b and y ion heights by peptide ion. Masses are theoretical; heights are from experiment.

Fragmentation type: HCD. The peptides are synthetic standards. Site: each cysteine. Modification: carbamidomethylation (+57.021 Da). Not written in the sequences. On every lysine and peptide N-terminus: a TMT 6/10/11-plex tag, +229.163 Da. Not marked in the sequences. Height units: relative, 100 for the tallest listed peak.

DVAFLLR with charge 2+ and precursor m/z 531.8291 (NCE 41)
175.12 83 y(1)
288.20 7 y(2)
345.20 33 b(1)
401.29 5 y(3)
444.27 26 b(2)
515.30 88 b(3)
548.36 6 y(4)
619.39 11 y(5)
662.37 100 b(4)
718.46 49 y(6)
775.46 29 b(5)

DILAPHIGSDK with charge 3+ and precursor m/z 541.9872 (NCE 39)
345.20 10 b(1)
376.28 40 y(1)
438.76 23 b(6)^2+
443.25 4 y(6)^2+
458.28 18 b(2)
491.30 7 y(2)
491.78 3 y(7)^2+
495.30 1 b(7)^2+
523.81 1 b(8)^2+
571.37 36 b(3)
578.33 11 y(3)
635.36 68 y(4)
642.40 100 b(4)
739.46 9 b(5)
748.44 29 y(5)
876.51 3 b(6)
885.50 5 y(6)
982.55 2 y(7)

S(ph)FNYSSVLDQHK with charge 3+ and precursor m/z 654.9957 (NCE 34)
257.17 50 y(2)^2+
321.20 7 y(3)^2+
376.28 100 y(1)
378.71 21 y(4)^2+
397.17 12 b(1)
435.26 20 y(5)^2+
484.79 4 y(6)^2+
513.33 71 y(2)
528.31 3 y(7)^2+
571.82 2 y(8)^2+
641.39 22 y(3)
653.35 2 y(9)^2+
658.28 28 b(3)
756.42 39 y(4)
821.34 15 b(4)
869.50 20 y(5)
908.38 3 b(5)
995.41 3 b(6)
1055.60 3 y(7)
1094.48 3 b(7)
1142.64 2 y(8)
1207.56 3 b(8)
1322.59 6 b(9)